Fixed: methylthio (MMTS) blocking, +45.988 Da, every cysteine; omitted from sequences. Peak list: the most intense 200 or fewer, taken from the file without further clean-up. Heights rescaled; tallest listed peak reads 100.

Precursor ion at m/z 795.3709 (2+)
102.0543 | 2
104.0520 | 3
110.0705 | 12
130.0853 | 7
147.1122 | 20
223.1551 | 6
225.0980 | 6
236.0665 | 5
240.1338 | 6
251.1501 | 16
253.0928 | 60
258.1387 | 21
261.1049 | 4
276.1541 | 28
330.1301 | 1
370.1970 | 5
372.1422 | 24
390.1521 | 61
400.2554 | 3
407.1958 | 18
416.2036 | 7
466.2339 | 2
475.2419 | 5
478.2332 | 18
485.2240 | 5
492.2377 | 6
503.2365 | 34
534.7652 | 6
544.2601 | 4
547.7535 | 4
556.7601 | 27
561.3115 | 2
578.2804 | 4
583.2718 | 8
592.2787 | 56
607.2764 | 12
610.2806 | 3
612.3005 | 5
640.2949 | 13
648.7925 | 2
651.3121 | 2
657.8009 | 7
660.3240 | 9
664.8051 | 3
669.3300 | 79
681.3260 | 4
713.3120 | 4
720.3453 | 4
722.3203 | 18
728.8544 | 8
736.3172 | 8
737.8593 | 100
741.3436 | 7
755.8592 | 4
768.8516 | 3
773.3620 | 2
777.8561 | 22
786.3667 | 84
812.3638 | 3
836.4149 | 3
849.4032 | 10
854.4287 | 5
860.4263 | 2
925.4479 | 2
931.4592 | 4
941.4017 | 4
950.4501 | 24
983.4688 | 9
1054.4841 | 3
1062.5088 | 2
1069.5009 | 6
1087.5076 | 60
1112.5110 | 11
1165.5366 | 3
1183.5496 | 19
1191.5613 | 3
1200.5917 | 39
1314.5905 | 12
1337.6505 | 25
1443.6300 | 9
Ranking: {"DHHLHTLEEAMEK": "99%"}
Molecular formula: C67H104N20O23S | Calculated mass: 1588.7304 Da | Mass error: -2.0 ppm | Intensity explained: 89% | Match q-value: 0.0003 | Neutral mass: 1588.727 Da | Order not shown by the fragments: none
Ions assigned:
147.1122	y1
276.1541	y2
407.1958	y3
478.2332	y4
607.2764	y5
736.3172	y6
849.4032	y7
950.4501	y8
1087.5076	y9
544.2601	y9^2
1200.5917	y10
1337.6505	y11
669.3300	y11^2
737.8593	y12^2
253.0928	b2
390.1521	b3
503.2365	b4
640.2949	b5
741.3436	b6
854.4287	b7
983.4688	b8
492.2377	b8^2
1112.5110	b9
556.7601	b9^2
1183.5496	b10
592.2787	b10^2
1314.5905	b11
657.8009	b11^2
1443.6300	b12
722.3203	b12^2
130.0853	y1-17
416.2036	y7-18^2
1069.5009	y9-18
660.3240	y11-18^2
728.8544	y12-18^2
372.1422	b3-18
485.2240	b4-18
836.4149	b7-18
547.7535	b9-18^2
1165.5366	b10-18
583.2718	b10-18^2
648.7925	b11-18^2
713.3120	b12-18^2
225.0980	a2
475.2419	a4
612.3005	a5
786.3667	prec-18^2
223.1551	int HL-28
251.1501	int HL
330.1301	int EEA
102.0543	E immonium
104.0520	M immonium
110.0705	H immonium

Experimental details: The sample was taken from Heligmosomoides polygyrus bakeri. L4 larvae collected 6 days post infection, cultured in vitro by sex; excretory-secretory proteins trypsin digested; LC-MS/MS on LTQ Orbitrap Elite (HCD); Mascot search against NCBInr Nematoda. Experimental condition: material: excretory-secretory products; time: L4 stage (6 days post infection). Protease used: trypsin. The spectra were recorded on LTQ Orbitrap Elite.